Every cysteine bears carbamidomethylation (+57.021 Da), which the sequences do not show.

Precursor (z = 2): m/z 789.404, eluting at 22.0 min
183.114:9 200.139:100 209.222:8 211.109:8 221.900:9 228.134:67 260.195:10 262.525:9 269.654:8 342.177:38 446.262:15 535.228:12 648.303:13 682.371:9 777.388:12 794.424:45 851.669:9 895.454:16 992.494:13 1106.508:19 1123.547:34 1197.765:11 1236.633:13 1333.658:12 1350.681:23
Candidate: NINLNNTPNHDAIK
Match probability: 99%
Matched intensity: 83%
Bonds covered: 7 of 13
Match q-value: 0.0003
Observed mass: 1576.793 Da
Order not shown by the fragments: N1-I2, P8-H10, D11-A12, I13-K14
Identified fragments:
a2: 200.139
b2-NH3: 211.109
b2: 228.134
y2: 260.195
b3: 342.177
y4: 446.262
internal-PNHDA: 535.228
y7-NH3: 777.388
y7: 794.424
y8: 895.454
y9-NH3: 992.494
y10-NH3: 1106.508
y10: 1123.547
y11: 1236.633
y12-NH3: 1333.658
y12: 1350.681

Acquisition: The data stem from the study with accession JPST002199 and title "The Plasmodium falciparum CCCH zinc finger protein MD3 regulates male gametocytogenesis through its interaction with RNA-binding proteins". Conditions of this sample: organism: Plasmodium falciparum. The proteins had been digested by trypsin. MS2 fragmentation method: HCD.